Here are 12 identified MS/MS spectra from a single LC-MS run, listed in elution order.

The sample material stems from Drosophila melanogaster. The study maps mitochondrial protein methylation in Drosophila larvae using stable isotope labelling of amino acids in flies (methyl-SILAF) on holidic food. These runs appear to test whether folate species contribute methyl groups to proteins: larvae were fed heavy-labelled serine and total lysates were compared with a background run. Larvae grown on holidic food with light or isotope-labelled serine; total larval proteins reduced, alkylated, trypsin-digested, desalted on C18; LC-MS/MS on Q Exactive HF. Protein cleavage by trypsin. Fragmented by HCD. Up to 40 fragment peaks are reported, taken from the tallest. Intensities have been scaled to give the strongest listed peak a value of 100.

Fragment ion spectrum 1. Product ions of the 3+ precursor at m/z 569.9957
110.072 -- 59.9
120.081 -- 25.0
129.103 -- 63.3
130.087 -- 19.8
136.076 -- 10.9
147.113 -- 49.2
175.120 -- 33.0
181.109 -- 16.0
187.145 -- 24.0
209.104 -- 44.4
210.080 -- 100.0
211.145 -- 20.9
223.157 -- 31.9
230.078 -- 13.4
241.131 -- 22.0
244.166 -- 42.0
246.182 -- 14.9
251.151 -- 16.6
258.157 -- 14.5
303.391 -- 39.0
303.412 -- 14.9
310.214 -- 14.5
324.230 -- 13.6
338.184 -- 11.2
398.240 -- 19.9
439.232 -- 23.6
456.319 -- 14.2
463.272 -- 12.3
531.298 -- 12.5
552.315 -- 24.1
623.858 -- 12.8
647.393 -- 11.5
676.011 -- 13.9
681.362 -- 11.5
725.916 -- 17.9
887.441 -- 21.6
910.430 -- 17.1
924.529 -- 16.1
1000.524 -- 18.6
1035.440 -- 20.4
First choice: TRPPRQPLDGKPFAK (fairly high)
Calculated monoisotopic mass: 1706.9580 Da; Order not fixed by the main ion series: T1-R2, P3-D9, G10-K11, P12-A14
Interpreted peaks:
| m/z | ion |
|---|---|
| 120.081 | F immonium |
| 129.103 | y1-18 |
| 130.087 | y1-17 |
| 147.113 | y1 |
| 241.131 | b2-17 |
| 258.157 | b2 |
| 338.184 | b3-17 |
| 531.298 | b9^2+ |
| 623.858 | b11^2+ |
| 647.393 | y6 |
| 725.916 | y13^2+ |
Likely also present: NDDNELTYR, 2+, precursor 570.26. Ions: y1 175.120, b2 230.078, y3 439.232, y4 552.315, y5 681.362, y7 910.430

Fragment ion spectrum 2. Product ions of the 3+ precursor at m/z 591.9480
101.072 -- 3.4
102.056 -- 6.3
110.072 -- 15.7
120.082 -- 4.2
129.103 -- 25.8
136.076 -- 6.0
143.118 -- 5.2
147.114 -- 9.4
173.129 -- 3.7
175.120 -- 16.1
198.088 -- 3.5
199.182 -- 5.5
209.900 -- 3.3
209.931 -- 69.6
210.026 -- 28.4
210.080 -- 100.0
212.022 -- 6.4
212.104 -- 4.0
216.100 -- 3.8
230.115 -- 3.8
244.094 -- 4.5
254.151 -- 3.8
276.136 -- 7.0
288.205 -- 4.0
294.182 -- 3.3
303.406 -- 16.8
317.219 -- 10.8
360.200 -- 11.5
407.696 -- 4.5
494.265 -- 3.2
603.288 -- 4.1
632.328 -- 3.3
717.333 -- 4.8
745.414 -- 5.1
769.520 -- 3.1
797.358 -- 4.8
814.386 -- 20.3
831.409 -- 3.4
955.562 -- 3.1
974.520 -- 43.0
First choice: LSAGLM[+15.9949]GANEPNQDGQR (fairly high)
Calculated monoisotopic mass: 1772.8112 Da; Order not fixed by the main ion series: L1-N9, Q13-D14, G15-Q16
Interpreted peaks:
| m/z | ion |
|---|---|
| 101.072 | Q immonium |
| 102.056 | E immonium |
| 173.129 | a2 |
| 175.120 | y1 |
| 254.151 | b3-18 |
| 360.200 | y3 |
| 407.696 | y7^2+ |
| 603.288 | y5 |
| 717.333 | y6 |
| 797.358 | y7-17 |
| 814.386 | y7 |
| 831.409 | b9 |

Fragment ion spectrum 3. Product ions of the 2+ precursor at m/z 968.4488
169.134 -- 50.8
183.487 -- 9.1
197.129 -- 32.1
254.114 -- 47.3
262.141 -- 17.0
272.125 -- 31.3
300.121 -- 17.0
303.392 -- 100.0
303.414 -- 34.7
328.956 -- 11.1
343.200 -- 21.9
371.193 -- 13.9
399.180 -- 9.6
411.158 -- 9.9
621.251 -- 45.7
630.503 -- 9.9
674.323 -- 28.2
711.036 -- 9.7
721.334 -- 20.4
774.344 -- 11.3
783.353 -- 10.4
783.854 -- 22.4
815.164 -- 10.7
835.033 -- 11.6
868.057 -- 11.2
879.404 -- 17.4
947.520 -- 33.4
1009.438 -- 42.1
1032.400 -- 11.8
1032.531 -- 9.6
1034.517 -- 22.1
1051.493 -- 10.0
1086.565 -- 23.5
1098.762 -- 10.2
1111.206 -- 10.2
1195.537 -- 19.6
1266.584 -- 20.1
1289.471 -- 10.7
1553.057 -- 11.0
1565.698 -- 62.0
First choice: SSPVPSDAGSTASAGSSIDDK (fairly high)
Calculated monoisotopic mass: 1934.8705 Da; Order not fixed by the main ion series: S1-P3, P5-D7, G9-S10, T11-A12, S13-A14, G15-D19, D20-K21
Interpreted peaks:
| m/z | ion |
|---|---|
| 254.114 | b3-18 |
| 262.141 | y2 |
| 272.125 | b3 |
| 300.121 | int(PSD) |
| 343.200 | a4 |
| 371.193 | b4 |
| 721.334 | y7 |
| 774.344 | y17-18^2+ |
| 783.353 | y17^2+ |
| 879.404 | y9 |
| 1051.493 | y11 |
| 1195.537 | y13 |
| 1266.584 | y14 |
| 1565.698 | y17 |

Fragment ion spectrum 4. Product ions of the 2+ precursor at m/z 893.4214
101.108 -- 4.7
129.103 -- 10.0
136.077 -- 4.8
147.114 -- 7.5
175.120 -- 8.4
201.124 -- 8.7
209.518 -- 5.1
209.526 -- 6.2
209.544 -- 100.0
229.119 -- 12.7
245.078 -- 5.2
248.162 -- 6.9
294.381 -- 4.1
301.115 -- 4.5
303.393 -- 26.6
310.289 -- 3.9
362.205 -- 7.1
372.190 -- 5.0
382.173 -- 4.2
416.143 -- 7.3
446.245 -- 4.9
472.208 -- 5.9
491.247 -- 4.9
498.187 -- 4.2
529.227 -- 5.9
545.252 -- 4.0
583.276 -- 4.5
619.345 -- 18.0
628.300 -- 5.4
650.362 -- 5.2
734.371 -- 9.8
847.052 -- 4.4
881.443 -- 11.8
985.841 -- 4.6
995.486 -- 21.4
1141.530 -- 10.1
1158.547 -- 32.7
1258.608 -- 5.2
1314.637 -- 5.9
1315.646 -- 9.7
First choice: IDENGVYNFDKENTK (high)
Calculated monoisotopic mass: 1784.8217 Da; Order not fixed by the main ion series: I1-D2, E3-N4
Interpreted peaks:
| m/z | ion |
|---|---|
| 101.108 | K immonium |
| 129.103 | y1-18 |
| 136.077 | Y immonium |
| 147.114 | y1 |
| 201.124 | a2 |
| 229.119 | b2 |
| 245.078 | int(DE) |
| 248.162 | y2 |
| 301.115 | int(ENG) |
| 362.205 | y3 |
| 372.190 | int(KEN) |
| 416.143 | int(DENG) |
| 472.208 | b4 |
| 491.247 | y4 |
| 529.227 | b5 |
| 619.345 | y5 |
| 628.300 | b6 |
| 734.371 | y6 |
| 881.443 | y7 |
| 995.486 | y8 |
| 1141.530 | y9-17 |
| 1158.547 | y9 |
| 1314.637 | y11 |

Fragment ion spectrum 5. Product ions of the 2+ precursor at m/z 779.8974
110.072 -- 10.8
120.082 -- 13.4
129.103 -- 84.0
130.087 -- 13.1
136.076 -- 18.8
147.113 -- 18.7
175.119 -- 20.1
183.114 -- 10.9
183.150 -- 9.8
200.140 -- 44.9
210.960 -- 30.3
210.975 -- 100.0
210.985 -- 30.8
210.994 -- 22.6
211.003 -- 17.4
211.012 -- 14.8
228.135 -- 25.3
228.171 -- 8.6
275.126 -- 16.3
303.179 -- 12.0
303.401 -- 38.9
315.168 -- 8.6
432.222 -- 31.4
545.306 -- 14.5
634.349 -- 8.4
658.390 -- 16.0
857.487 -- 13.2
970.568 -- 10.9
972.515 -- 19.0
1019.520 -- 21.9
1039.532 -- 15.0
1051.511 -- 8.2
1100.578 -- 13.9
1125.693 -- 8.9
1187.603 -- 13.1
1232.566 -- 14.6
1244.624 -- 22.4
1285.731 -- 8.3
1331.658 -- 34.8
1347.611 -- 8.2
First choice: NLSGSQDAQLIEQR (high)
Calculated monoisotopic mass: 1557.7747 Da; Order not fixed by the main ion series: N1-L2, A8-Q9
Interpreted peaks:
| m/z | ion |
|---|---|
| 175.119 | y1 |
| 200.140 | a2 |
| 228.135 | b2 |
| 303.179 | y2 |
| 315.168 | b3 |
| 432.222 | y3 |
| 545.306 | y4 |
| 658.390 | y5 |
| 857.487 | y7 |
| 972.515 | y8 |
| 1100.578 | y9 |
| 1187.603 | y10 |
| 1244.624 | y11 |
| 1331.658 | y12 |

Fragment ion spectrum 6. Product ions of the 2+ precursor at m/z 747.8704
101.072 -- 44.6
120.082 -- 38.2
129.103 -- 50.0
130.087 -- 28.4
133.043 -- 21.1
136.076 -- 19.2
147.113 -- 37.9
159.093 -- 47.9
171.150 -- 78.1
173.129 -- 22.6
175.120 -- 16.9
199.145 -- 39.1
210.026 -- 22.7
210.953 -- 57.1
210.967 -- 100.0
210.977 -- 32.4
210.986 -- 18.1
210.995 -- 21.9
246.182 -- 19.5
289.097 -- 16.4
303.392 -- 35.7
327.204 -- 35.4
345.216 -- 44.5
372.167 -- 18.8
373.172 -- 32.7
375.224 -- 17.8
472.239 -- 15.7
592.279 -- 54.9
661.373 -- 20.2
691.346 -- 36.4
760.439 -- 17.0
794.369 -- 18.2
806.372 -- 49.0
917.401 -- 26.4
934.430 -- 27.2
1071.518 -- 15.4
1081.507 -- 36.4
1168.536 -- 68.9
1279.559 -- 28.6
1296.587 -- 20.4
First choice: VVQSFQDVGC[+57.0215]EVK (high)
Calculated monoisotopic mass: 1493.7184 Da; Order not fixed by the main ion series: G9-C10
Interpreted peaks:
| m/z | ion |
|---|---|
| 101.072 | Q immonium |
| 120.082 | F immonium |
| 129.103 | y1-18 |
| 130.087 | y1-17 |
| 133.043 | C(cam) immonium |
| 147.113 | y1 |
| 171.150 | a2 |
| 199.145 | b2 |
| 246.182 | y2 |
| 327.204 | b3 |
| 375.224 | y3 |
| 592.279 | y5 |
| 691.346 | y6 |
| 806.372 | y7 |
| 917.401 | y8-17 |
| 934.430 | y8 |
| 1081.507 | y9 |
| 1168.536 | y10 |
| 1279.559 | y11-17 |
| 1296.587 | y11 |

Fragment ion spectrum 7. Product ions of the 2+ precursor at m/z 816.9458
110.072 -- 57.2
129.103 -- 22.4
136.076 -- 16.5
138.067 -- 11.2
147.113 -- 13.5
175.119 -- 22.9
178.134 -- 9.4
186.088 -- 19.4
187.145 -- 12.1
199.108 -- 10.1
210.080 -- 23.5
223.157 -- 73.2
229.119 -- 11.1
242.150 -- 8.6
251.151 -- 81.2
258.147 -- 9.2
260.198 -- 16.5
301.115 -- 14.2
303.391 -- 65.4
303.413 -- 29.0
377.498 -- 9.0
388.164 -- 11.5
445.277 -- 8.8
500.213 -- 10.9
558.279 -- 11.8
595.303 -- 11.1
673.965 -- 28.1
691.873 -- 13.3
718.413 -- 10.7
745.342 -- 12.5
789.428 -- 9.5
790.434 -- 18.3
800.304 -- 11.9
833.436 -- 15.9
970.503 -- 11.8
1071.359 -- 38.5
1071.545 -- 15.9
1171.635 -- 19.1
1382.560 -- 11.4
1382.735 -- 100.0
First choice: HLPTLTHDELTTVR (fairly high)
Calculated monoisotopic mass: 1631.8631 Da; Order not fixed by the main ion series: H1-L2, P3-L5, E9-V13
Interpreted peaks:
| m/z | ion |
|---|---|
| 110.072 | H immonium |
| 175.119 | y1 |
| 199.108 | int(PT) |
| 223.157 | a2 |
| 251.151 | b2 |
| 691.873 | y12^2+ |
| 718.413 | y6 |
| 833.436 | y7 |
| 970.503 | y8 |
| 1071.545 | y9 |
| 1382.735 | y12 |

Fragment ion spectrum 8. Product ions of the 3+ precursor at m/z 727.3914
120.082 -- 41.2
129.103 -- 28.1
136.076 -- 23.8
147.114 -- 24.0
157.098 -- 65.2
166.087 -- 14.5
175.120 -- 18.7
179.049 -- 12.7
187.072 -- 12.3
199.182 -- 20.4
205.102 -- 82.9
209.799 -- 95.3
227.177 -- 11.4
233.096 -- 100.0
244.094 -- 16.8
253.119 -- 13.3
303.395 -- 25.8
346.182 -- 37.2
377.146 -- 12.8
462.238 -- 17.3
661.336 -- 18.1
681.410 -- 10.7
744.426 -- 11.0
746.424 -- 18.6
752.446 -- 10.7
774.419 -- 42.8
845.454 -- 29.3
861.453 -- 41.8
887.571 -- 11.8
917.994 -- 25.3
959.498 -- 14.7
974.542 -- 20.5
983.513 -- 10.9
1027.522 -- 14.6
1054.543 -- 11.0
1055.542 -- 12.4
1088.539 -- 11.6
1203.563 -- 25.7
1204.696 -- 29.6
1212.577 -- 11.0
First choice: TMLISDDSITTDKLKETIR (fairly high)
Calculated monoisotopic mass: 2179.1406 Da; Order not fixed by the main ion series: T1-M2, S5-I9, T10-D12, K13-I18
Interpreted peaks:
| m/z | ion |
|---|---|
| 175.120 | y1 |
| 205.102 | a2 |
| 233.096 | b2 |
| 346.182 | b3 |
| 861.453 | y15^2+ |
| 887.571 | y7 |
| 917.994 | y16^2+ |
| 974.542 | y17^2+ |
| 1204.696 | y10 |

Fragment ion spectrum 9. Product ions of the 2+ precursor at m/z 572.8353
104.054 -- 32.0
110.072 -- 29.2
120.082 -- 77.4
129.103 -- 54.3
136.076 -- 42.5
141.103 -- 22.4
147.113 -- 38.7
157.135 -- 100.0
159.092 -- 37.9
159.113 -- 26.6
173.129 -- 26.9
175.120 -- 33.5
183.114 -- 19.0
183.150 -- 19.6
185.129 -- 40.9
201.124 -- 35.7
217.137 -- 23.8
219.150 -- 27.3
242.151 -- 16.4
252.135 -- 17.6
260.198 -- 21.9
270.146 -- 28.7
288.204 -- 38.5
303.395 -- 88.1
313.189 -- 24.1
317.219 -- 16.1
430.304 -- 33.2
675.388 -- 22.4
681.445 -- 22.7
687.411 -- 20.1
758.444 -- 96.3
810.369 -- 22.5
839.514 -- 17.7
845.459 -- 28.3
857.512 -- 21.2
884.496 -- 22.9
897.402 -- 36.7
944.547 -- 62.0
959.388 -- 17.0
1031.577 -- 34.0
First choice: LSSVAQELGLK (high)
Calculated monoisotopic mass: 1143.6499 Da; Order not fixed by the main ion series: Q6-E7
Interpreted peaks:
| m/z | ion |
|---|---|
| 129.103 | y1-18 |
| 147.113 | y1 |
| 173.129 | a2 |
| 183.114 | b2-18 |
| 201.124 | b2 |
| 260.198 | y2 |
| 270.146 | b3-18 |
| 317.219 | y3 |
| 430.304 | y4 |
| 687.411 | y6 |
| 758.444 | y7 |
| 857.512 | y8 |
| 944.547 | y9 |
| 1031.577 | y10 |

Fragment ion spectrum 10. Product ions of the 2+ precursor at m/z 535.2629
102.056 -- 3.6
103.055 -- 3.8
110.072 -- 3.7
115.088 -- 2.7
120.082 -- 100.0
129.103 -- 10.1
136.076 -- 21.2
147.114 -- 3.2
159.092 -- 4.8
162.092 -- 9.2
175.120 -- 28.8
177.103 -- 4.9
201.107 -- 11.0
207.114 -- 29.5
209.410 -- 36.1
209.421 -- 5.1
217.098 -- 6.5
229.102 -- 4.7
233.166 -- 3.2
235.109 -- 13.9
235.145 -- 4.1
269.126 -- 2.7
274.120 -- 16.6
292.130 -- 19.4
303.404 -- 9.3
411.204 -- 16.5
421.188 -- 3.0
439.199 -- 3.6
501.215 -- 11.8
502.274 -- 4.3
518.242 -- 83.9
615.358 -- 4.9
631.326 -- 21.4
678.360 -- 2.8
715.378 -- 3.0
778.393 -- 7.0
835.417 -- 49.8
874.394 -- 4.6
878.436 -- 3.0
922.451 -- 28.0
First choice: FSGFIPMDR (high)
Calculated monoisotopic mass: 1068.5063 Da; Order not fixed by the main ion series: M7-D8
Interpreted peaks:
| m/z | ion |
|---|---|
| 120.082 | F immonium |
| 175.120 | y1 |
| 201.107 | int(PM-28) |
| 207.114 | a2 |
| 217.098 | b2-18 |
| 229.102 | int(PM) |
| 235.109 | b2 |
| 274.120 | b3-18 |
| 292.130 | b3 |
| 411.204 | a4 |
| 421.188 | y3 |
| 439.199 | b4 |
| 501.215 | y4-17 |
| 518.242 | y4 |
| 631.326 | y5 |
| 778.393 | y6 |
| 835.417 | y7 |
| 922.451 | y8 |

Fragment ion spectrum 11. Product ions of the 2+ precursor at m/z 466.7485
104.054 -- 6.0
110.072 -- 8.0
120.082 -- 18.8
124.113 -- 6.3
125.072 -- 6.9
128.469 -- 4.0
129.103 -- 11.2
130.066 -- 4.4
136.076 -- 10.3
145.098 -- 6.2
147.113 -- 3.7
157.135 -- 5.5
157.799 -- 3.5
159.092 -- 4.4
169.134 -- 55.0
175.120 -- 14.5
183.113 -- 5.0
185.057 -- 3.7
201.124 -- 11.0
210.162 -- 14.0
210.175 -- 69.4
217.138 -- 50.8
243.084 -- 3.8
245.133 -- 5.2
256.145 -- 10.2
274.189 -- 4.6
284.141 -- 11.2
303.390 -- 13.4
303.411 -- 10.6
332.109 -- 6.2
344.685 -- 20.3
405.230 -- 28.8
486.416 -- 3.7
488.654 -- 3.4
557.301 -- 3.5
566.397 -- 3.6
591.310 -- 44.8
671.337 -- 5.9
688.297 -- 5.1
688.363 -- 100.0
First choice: IMPWMVR (high)
Calculated monoisotopic mass: 931.4772 Da; Order not fixed by the main ion series: I1-M2
Interpreted peaks:
| m/z | ion |
|---|---|
| 104.054 | M immonium |
| 159.092 | W immonium |
| 175.120 | y1 |
| 217.138 | a2 |
| 245.133 | b2 |
| 256.145 | int(PW-28) |
| 274.189 | y2 |
| 284.141 | int(PW) |
| 344.685 | y5^2+ |
| 405.230 | y3 |
| 591.310 | y4 |
| 671.337 | y5-17 |
| 688.363 | y5 |

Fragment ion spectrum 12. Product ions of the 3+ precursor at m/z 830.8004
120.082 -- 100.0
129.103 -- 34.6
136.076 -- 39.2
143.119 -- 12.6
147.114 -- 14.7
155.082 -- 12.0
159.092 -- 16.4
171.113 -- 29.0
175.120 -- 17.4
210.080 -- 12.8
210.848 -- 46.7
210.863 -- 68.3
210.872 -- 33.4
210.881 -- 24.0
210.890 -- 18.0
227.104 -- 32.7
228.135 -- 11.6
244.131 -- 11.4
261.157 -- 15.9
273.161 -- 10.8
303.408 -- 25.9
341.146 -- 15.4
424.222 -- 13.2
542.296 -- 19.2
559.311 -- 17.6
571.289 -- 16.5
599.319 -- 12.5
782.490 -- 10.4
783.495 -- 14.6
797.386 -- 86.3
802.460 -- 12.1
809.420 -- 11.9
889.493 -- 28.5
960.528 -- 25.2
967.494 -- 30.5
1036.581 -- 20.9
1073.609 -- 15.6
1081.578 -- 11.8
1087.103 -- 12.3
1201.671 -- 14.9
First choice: VAFTGSTDVGKLIQLASGNTNLKR (fairly high)
Calculated monoisotopic mass: 2489.3602 Da; Order not fixed by the main ion series: V1-A2, G5-I13, G18-K23
Interpreted peaks:
| m/z | ion |
|---|---|
| 120.082 | F immonium |
| 143.119 | a2 |
| 171.113 | b2 |
| 175.120 | y1 |
| 802.460 | y7 |
| 889.493 | y8 |
| 960.528 | y9 |
| 1036.581 | y20^2+ |
| 1073.609 | y10 |
| 1087.103 | y21^2+ |
| 1201.671 | y11 |